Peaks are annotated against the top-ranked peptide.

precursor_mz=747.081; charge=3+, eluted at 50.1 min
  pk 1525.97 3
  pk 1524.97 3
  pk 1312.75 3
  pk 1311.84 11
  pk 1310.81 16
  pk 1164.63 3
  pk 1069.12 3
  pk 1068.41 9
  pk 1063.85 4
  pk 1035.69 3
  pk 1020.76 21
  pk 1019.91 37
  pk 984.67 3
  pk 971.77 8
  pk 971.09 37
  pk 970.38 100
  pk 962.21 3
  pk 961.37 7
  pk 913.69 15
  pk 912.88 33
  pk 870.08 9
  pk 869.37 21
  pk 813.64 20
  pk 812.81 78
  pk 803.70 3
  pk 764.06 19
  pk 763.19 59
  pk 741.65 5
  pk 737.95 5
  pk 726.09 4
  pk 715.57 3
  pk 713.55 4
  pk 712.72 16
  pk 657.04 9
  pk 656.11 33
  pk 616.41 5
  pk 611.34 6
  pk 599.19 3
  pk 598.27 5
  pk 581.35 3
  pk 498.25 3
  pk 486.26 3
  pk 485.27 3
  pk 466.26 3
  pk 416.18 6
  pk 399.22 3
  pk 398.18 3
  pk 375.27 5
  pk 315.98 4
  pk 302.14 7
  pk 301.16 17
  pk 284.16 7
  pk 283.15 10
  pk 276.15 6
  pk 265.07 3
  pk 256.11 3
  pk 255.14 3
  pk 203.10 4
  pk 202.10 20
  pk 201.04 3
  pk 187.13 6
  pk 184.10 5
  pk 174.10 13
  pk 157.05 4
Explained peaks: 276.15 -> y(2) +EK; 375.27 -> y(3) +V; 984.67 -> y(8); 1310.81 -> y(11) +PND; 656.11 -> y(11)^2; 712.72 -> y(12)^2 +I; 812.81 -> y(14)^2 +VT; 869.37 -> y(15)^2 +L; 912.88 -> y(16)^2 +S; 970.38 -> y(17)^2 +D; 1019.91 -> y(18)^2 +V; 202.10 -> b(2) +NS; 301.16 -> b(3) +V; 416.18 -> b(4) +D; 616.41 -> b(6) +SL; 184.10 -> b(2)-H2O; 283.15 -> b(3)-H2O; 398.18 -> b(4)-H2O; 485.27 -> b(5)-H2O; 486.26 -> b(5)-NH3; 174.10 -> a(2); 763.19 -> y(13)^2 or b(14)^2; 1311.84 -> y(11)+i
Best match: NSVDSLVTIPNDRLLQVVEK - very high, 99%
Modifications: none
Formula: C97H167N27O33
Matched intensity: 65%
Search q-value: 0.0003
Species: Ruminiclostridium cellulolyticum
Observed mass: 2238.221 Da
Residues whose order the peaks leave open: N1-S2, V7-T8, P10-D12, R13-V17, E19-K20

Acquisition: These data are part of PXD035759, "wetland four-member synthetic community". The sample was digested using trypsin. Spectra were recorded on LTQ Orbitrap Elite using HCD fragmentation. Fragments were measured at unit resolution, so match them within 0.5 m/z.